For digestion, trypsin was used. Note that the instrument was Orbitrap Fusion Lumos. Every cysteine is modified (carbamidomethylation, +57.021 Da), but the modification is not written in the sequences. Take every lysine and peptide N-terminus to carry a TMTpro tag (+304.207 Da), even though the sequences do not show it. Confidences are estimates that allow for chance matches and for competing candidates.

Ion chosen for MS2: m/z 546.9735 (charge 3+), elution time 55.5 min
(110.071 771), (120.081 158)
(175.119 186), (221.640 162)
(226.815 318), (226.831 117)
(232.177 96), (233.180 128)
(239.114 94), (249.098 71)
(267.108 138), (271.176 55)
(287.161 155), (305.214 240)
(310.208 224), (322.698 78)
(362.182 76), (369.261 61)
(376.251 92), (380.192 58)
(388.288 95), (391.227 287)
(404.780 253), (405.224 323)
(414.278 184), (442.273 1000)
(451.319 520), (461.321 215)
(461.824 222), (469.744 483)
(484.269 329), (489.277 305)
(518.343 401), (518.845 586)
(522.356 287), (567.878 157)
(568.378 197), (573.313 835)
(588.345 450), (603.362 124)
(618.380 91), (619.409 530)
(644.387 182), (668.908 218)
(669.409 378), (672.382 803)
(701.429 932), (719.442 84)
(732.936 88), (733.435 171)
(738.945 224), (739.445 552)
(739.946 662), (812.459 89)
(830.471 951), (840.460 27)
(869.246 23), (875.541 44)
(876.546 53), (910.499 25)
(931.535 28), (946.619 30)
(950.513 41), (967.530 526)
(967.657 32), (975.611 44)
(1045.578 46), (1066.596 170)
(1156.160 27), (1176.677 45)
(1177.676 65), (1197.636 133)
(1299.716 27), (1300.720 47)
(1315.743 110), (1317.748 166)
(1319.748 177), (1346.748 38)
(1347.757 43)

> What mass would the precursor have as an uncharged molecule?
1637.899 Da, where the mass equals 3 times (m/z − 1.00728).

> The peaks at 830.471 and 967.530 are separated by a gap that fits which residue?
The difference is 137.059, which corresponds to histidine (H), residue mass 137.059.

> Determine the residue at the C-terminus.
Arginine, R.

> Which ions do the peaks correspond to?
y1: 175.12
y4: 489.28
y5: 588.35
y6: 701.43
y7: 830.47
y8: 967.53
y8^2+: 484.27
y9: 1066.60
y10: 1197.64
b1: 442.27
b1^2+: 221.64
b2: 573.31
b2^2+: 287.16
b3: 672.38
b4^2+: 405.22
b5^2+: 469.74
y2-NH3: 271.18
y7-H2O: 812.46
y8-NH3: 950.51
a1: 414.28
a3: 644.39
int(HE-CO): 239.11
int(HE-H2O): 249.10
int(HE): 267.11
int(HEL-H2O): 362.18
int(HEL): 380.19
H immonium: 110.07
cleaved tag: 305.21

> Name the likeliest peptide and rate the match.
HMVHELVSNLR - 99%

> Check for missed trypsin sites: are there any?
No missed sites.

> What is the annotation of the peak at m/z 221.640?
m/z 221.640 corresponds to b1^2+, i.e. the first residue (H), charge 2+.